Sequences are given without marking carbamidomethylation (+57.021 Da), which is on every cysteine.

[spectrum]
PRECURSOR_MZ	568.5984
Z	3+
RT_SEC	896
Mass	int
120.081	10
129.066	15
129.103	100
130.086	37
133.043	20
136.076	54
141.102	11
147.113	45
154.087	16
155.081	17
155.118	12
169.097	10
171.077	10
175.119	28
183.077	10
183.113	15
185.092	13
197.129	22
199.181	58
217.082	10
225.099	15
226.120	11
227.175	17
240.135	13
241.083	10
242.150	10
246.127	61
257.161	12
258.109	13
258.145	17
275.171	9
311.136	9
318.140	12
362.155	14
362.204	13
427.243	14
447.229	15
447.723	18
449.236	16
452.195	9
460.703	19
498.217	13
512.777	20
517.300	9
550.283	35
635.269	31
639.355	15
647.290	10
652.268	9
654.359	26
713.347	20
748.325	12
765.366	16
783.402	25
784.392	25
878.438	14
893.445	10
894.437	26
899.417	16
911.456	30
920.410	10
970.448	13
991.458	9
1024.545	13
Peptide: CLSHHVADAYTSSQK (prob. 99%)
Molecular formula: C71H110N22O25S
Calculated monoisotopic mass: 1702.7733 Da
Mass error: +0.0 ppm
Share of listed intensity explained: 48%
Bond coverage: 11 of 14
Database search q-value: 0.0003
Protein: Torsin-1A-interacting protein 2 (TOR1AIP2, Q8NFQ8)
Protein's organism: Homo sapiens
Measured neutral mass: 1702.773 Da
Peaks accounted for: 129.10 [y1-H2O] | 130.09 [y1-NH3] | 133.04 [a1] | 136.08 [imm Y] | 147.11 [y1] | 246.13 [a2] | 257.16 [y2-H2O] | 258.11 [internal-ADA] | 258.15 [y2-NH3] | 275.17 [y2] | 318.14 [b5++] | 362.16 [internal-SHH] | 362.20 [y3] | 449.24 [y4] | 460.70 [b8++] | 498.22 [b4] | 550.28 [y5] | 635.27 [b5] | 713.35 [y6] | 784.39 [y7] | 899.42 [y8] | 920.41 [b8] | 970.45 [y9]

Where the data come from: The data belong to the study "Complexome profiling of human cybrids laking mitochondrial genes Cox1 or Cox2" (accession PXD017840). The material is from Homo sapiens. Recorded for this sample: run type: fraction series; strain: 143B osteosarcoma-derived cybrid; genotype: lacking mitochondrial MT-CO1 (Cox1); extract: blue-native gel slice, in-gel tryptic digest; fraction: 36. Enzyme used for proteolysis: trypsin. Instrument: Q Exactive (fragmentation by HCD).